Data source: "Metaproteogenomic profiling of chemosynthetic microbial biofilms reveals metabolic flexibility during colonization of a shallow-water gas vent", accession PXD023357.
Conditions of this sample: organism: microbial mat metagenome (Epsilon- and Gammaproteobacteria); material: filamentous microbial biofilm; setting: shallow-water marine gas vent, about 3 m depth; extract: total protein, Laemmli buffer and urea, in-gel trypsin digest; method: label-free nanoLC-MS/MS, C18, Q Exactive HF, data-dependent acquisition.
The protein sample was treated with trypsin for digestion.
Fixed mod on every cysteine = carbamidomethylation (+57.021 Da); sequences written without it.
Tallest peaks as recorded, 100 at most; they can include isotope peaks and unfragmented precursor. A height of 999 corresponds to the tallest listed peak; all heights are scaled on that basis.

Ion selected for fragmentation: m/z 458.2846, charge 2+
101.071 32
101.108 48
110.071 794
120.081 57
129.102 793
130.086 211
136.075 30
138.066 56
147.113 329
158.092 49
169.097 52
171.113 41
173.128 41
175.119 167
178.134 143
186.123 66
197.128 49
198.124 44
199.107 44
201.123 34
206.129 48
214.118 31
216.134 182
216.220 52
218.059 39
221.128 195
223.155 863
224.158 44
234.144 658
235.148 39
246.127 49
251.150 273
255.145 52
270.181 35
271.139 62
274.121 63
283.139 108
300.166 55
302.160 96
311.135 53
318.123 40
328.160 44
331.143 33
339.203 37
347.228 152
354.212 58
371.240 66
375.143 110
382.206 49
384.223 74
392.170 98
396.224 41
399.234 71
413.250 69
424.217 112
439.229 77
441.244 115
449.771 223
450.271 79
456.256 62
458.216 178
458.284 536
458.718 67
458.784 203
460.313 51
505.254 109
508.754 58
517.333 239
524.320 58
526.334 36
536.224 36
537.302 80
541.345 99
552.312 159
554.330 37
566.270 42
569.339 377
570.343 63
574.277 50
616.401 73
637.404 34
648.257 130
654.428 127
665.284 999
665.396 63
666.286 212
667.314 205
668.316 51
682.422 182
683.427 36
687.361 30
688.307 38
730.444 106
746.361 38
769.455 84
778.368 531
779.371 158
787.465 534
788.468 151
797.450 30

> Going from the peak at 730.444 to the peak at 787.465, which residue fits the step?
The interval measures 57.021 and matches glycine (G), residue mass 57.021.

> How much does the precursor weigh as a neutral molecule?
Neutral mass: 914.555 Da; formula: (m/z − 1.00728) × 2.

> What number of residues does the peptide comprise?
Peptide length = 9 residues.

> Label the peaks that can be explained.
147.113 [y(1)], 234.144 [y(2)], 347.228 [y(3)], 460.313 [y(4)], 517.333 [y(5)], 616.401 [y(6)], 730.444 [y(7)], 787.465 [y(8)], 186.123 [b(2)], 300.166 [b(3)], 399.234 [b(4)], 456.256 [b(5)], 569.339 [b(6)], 682.422 [b(7)], 769.455 [b(8)], 129.102 [y(1)-18], 130.086 [y(1)-17], 216.134 [y(2)-18], 169.097 [b(2)-17], 283.139 [b(3)-17], 382.206 [b(4)-17], 439.229 [b(5)-17], 552.312 [b(6)-17], 665.396 [b(7)-17], 101.108 [a(1)], 371.240 [a(4)], 541.345 [a(6)], 654.428 [a(7)], 449.771 [p-17(2+)], 458.284 [p(2+)], 270.181 [internal VGL], 271.139 [internal GNV], 328.160 [internal GNVG], 384.223 [internal NVGL], 235.148 [y(2) isotope], 450.271 [p-17(2+) isotope], 458.784 [p(2+) isotope], 570.343 [b(6) isotope], 683.427 [b(7) isotope], 788.468 [y(8) isotope]

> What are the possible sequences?
KGNVGLISK
Confidence: confident

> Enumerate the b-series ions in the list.
b2, b3, b4, b5, b6, b7 and b8.

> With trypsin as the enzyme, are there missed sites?
1 missed, following K1.

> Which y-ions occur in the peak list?
y1, y2, y3, y4, y5, y6, y7 and y8.